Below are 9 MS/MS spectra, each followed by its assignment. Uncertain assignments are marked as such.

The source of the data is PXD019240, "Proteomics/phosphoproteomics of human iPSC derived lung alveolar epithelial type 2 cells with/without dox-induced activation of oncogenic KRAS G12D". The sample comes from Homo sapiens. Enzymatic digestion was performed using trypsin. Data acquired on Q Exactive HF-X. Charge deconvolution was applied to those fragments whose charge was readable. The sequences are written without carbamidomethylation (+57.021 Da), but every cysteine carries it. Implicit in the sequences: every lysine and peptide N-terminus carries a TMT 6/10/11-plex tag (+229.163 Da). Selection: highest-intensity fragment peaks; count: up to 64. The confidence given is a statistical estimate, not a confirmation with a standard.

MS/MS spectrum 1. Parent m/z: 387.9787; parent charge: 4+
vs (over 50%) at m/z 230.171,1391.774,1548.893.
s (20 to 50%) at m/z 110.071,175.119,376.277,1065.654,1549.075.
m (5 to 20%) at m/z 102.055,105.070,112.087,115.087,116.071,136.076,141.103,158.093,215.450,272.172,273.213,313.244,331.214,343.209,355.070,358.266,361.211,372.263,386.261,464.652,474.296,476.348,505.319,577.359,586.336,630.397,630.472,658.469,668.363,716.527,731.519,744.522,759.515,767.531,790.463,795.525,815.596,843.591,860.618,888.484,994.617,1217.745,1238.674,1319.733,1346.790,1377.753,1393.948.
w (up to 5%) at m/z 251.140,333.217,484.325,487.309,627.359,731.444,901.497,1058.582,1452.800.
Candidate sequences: {"MLREEKER": "90%"}
Share of listed intensity explained: 38%
Bonds covered: 6 of 7
Taxon: Homo sapiens
Observed mass: 1547.886 Da
Assigned peaks: y1 175.12 | y3 2+ 331.21 | y4 790.46 | b1 361.21 | b2 474.30 | b3 630.40 | b5 888.48 | y1-NH3 158.09 | y5-H2O 901.50 | y6-NH3 1058.58 | y7-NH3 2+ 586.34 | a1 333.22 | p 1548.89 | imm E 102.06 | imm R-NH3 112.09 | whole tag 230.17

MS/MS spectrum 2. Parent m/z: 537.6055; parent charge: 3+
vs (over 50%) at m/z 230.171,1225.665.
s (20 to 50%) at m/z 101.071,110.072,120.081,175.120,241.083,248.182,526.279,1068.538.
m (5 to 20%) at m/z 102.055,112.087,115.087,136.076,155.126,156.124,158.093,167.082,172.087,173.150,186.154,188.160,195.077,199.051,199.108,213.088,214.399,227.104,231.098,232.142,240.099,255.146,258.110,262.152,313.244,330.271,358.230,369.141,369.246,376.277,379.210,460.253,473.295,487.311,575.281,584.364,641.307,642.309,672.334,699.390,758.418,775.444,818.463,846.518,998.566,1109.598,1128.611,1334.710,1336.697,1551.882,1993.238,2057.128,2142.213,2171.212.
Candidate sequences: no reliable match
Observed mass: 1609.795 Da

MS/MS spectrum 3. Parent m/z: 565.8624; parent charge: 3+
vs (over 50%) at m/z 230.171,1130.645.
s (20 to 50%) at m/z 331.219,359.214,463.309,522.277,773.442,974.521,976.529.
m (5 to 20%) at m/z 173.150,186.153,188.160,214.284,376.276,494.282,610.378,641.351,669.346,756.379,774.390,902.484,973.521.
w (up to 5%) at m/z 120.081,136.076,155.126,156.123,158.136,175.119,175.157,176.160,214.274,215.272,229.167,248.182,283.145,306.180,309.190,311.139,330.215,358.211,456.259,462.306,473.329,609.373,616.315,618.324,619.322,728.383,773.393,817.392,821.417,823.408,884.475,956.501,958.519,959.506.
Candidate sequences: unidentified
Observed mass: 1694.565 Da

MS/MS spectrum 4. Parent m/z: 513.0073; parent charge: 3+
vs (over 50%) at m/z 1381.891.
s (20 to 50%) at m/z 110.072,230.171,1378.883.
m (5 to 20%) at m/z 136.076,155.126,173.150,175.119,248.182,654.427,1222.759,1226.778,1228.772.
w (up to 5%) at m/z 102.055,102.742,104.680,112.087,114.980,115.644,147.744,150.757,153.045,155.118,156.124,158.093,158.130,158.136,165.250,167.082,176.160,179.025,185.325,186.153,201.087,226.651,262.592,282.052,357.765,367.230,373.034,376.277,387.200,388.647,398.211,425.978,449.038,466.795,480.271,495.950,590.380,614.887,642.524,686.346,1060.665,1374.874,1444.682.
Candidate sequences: no confident match
Observed mass: 1536.000 Da

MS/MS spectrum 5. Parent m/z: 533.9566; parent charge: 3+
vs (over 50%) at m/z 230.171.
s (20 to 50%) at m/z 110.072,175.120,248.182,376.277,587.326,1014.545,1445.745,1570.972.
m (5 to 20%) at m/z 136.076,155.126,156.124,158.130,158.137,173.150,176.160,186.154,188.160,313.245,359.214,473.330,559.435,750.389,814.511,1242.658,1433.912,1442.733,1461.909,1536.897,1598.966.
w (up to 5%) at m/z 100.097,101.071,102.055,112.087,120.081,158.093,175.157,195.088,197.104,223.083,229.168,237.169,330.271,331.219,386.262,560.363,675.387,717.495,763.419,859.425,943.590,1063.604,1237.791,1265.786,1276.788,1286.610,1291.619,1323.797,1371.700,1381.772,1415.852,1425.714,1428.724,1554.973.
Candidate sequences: {"EIDYASCKR": "55%", "none of these": "45%"}
Observed mass: 1598.848 Da
Assigned peaks: y1 175.12 | b1 359.21 | b3 587.33 | b4 750.39 | y1-NH3 158.09 | y3-NH3 675.39 | a1 331.22 | imm E 102.06 | imm R-NH3 112.09 | imm Y 136.08 | whole tag 230.17

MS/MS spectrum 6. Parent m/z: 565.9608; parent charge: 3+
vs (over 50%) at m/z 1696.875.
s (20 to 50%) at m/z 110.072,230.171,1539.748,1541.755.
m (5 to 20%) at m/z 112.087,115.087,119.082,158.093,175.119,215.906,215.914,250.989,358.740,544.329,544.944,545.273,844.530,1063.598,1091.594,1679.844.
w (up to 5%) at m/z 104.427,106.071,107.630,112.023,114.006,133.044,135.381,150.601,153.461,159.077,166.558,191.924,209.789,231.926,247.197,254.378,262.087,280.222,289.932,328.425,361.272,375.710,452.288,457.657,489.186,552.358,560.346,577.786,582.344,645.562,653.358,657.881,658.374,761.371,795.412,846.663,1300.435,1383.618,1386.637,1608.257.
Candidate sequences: {"KEQSCVNCGR": "60%", "none of these": "40%"}
Observed mass: 1694.861 Da
Assigned peaks: y1 175.12 | b2 2+ 358.74 | b3 844.53 | b5 1091.59 | y1-NH3 158.09 | y4-NH3 489.19 | a5 1063.60 | imm R-NH3 112.09 | imm C(cam) 133.04 | whole tag 230.17

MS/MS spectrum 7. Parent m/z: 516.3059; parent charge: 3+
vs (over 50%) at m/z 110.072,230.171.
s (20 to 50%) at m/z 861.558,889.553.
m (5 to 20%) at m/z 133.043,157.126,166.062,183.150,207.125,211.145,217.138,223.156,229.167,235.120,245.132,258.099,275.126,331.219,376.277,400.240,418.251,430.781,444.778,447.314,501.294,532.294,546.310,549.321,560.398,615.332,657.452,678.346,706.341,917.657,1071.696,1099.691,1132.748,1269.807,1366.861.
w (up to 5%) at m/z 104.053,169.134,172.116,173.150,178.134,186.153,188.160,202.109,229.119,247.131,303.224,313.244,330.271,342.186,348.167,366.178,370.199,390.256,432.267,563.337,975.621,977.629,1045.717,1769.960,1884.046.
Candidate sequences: none found
Observed mass: 1545.896 Da

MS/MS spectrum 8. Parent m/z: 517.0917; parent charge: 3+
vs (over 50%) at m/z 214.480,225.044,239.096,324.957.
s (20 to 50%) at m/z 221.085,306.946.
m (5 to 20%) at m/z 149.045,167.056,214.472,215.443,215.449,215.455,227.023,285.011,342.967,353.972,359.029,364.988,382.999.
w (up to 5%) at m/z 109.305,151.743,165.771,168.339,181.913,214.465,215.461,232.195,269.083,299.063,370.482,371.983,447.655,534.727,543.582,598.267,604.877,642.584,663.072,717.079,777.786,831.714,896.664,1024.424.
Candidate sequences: no reliable match
Observed mass: 1548.253 Da

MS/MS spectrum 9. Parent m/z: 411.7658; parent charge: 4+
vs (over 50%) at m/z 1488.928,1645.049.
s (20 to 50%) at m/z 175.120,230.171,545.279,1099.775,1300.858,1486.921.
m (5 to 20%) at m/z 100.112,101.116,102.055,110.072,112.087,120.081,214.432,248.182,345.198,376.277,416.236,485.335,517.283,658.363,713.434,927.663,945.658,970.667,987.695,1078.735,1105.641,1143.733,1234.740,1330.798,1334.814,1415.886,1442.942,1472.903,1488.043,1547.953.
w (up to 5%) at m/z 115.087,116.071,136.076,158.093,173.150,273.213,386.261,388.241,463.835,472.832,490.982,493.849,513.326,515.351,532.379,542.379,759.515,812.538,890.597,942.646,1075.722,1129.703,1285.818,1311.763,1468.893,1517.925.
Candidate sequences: {"DAELPKKR": "95%"}
Share of listed intensity explained: 31%
Bonds covered: 6 of 7
Taxon: Homo sapiens
Observed mass: 1643.034 Da
Assigned peaks: y1 175.12 | y2 532.38 | y4 2+ 493.85 | y5 1099.78 | b1 345.20 | b2 416.24 | b3 545.28 | b4 658.36 | y1-NH3 158.09 | y2-NH3 515.35 | y4-NH3 2+ 485.34 | a2 388.24 | a3 517.28 | imm E 102.06 | imm R-NH3 112.09 | whole tag 230.17